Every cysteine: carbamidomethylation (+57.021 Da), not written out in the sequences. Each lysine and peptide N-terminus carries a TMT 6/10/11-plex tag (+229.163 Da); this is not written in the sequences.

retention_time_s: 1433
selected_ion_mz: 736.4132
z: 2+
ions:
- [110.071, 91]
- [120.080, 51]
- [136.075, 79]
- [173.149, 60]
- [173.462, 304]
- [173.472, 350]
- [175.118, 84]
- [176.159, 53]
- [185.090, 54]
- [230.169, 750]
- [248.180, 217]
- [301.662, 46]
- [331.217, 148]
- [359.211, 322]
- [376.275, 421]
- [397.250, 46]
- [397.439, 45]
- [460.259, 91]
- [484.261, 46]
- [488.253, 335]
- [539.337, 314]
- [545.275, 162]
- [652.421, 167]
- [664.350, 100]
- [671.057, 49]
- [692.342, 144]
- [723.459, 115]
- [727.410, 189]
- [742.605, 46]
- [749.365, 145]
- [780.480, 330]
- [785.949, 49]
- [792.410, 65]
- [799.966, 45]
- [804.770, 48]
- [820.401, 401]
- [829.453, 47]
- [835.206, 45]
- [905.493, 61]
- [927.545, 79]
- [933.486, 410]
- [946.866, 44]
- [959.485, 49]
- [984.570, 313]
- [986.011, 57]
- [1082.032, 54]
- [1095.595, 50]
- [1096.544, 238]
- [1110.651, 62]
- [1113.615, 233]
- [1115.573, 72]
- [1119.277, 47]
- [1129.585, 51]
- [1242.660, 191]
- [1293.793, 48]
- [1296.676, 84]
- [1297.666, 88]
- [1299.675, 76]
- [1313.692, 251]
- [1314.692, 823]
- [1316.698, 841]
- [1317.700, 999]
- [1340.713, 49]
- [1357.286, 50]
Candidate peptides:
#1 EEGFGALYK (0.99)
Modifications: only the fixed ones | Formula: C63[13C]8H108N12[15N]2O19 | Source protein: Putative mitochondrial 2-oxodicarboxylate carrier protein (CTHT_0042330, G0SAH7) | Protein positions: 256-264
Fragment ions: y1 (376.28), y2 (539.34), y3 (652.42), y4 (723.46), y5 (780.48), y6 (927.55), y7 (984.57), y8 (1113.62), b1 (359.21), b2 (488.25), b3 (545.28), b4 (692.34), b5 (749.37), b6 (820.40), b7 (933.49), b8 (1096.54), y8-H2O (1095.60), a1 (331.22), a2 (460.26), a4 (664.35), a6 (792.41), a7 (905.49), precursor-H2O++ (727.41), immonium F (120.08), immonium Y (136.08), tag ion (230.17)

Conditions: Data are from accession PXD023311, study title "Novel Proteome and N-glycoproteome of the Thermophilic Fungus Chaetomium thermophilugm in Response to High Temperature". This sample is of Thermochaetoides thermophila origin. Recorded for this sample: strain: CGMCC 3.17990; material: mycelium; medium: CCM medium; time: 3 days growth; temperature: 30, 50 and 55 °C mixed in one TMT set; fraction: 16. Enzyme: trypsin. Run on Q Exactive Plus, fragmented with HCD.